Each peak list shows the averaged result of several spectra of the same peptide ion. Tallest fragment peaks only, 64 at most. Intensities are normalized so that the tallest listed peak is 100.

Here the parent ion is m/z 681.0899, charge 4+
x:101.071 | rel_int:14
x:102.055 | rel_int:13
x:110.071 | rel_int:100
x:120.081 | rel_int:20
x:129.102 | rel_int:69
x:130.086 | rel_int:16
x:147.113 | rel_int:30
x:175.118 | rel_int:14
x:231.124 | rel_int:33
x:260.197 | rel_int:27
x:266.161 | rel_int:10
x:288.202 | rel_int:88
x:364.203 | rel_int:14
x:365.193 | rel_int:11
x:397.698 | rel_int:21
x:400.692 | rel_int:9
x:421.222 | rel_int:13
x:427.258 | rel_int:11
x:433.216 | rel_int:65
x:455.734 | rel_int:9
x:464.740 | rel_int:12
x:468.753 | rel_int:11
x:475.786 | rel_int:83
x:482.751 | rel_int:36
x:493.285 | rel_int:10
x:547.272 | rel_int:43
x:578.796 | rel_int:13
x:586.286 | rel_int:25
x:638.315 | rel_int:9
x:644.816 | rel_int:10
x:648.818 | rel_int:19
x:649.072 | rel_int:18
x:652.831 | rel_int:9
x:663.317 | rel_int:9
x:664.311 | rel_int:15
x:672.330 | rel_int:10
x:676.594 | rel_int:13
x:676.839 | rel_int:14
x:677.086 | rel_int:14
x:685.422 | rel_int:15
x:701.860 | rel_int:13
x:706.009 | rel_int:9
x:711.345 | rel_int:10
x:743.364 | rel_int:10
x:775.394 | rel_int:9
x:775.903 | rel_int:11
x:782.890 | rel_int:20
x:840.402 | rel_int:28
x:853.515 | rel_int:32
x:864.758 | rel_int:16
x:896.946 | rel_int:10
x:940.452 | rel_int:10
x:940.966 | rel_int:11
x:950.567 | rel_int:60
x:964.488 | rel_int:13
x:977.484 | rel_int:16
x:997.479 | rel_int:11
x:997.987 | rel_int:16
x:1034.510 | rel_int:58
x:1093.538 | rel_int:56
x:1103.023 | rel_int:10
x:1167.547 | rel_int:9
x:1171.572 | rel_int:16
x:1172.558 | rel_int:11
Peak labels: {"147.113": "y1 +K", "260.197": "y2 +I", "977.484": "y10", "1034.510": "y11 +G", "1171.572": "y12 +H", "586.286": "y12^2", "782.890": "y15^2 +FVF", "840.402": "y16^2 +N[+0.9840]", "896.946": "y17^2 +L", "940.452": "y18^2 +S", "997.987": "y19^2 +N[+0.9840]", "711.345": "y20^3 +H", "649.072": "y24^4", "266.161": "b2 +KH", "493.285": "b4 +NL", "364.203": "b6^2 +PH", "652.831": "b11^2", "1103.023": "b21^2", "129.102": "y1-18", "130.086": "y1-17", "676.594": "p-18^4", "676.839": "p-17^4", "365.193": "int. HNL", "101.071": "immonium Q", "102.055": "immonium E", "110.071": "immonium H", "120.081": "immonium F", "677.086": "p-17^4 13C", "940.966": "y18^2 13C", "1172.558": "y12 13C"}
Ranked matches: {"KHNLPHN[+0.9840]SLN[+0.9840]FVFHGGSGSTAQEIK": 0.85, "KHN[+0.9840]LPHNSLN[+0.9840]FVFHGGSGSTAQEIK": 0.10}
The peaks do not settle the modification site.
Modified residues: deamidation on N7 and deamidation on N10; Molecular formula: C120H181N35O38; Monoisotopic mass: 2720.3307 Da; Matched intensity: 45%; Bond coverage: 16 of 24; Order not shown by the fragments: N3-L4, V12-F13, G16-A21, Q22-E23

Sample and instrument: The sample was sourced from Escherichia coli. Acquired with HCD fragmentation.